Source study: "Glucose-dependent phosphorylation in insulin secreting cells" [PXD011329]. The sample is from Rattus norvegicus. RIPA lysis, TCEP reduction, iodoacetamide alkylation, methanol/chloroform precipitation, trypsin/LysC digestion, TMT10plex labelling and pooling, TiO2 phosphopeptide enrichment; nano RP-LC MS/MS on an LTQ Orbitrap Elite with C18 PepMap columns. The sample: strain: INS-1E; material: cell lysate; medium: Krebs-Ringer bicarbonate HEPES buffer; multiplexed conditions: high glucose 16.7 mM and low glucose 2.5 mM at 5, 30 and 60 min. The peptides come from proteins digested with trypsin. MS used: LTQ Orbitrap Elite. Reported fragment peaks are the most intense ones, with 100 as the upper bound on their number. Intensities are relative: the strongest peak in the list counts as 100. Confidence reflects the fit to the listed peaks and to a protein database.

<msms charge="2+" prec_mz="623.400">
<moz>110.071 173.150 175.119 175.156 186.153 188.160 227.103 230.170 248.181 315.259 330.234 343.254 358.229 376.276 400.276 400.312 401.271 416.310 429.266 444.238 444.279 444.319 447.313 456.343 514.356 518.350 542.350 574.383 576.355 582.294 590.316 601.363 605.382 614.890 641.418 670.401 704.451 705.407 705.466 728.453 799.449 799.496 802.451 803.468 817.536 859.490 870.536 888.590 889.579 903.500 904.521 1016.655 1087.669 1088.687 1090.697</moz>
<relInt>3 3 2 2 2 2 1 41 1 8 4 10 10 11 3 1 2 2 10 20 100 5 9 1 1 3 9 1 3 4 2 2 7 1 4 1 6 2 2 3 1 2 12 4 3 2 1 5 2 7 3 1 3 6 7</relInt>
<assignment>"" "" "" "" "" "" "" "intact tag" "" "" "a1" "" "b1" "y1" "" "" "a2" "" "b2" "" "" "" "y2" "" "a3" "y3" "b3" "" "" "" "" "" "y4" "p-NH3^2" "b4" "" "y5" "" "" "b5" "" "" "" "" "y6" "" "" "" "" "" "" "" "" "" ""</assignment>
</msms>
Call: [TMT6plex]-QAIVSAAK[TMT6plex]
Confidence in the match: confident, 99%
Theoretical neutral mass: 1244.7858 Da | Explained intensity: 34% | Source protein: Copine 3 (Cpne3, D3ZLA3) | Protein's organism: Rattus norvegicus | Residues the ladder does not order: none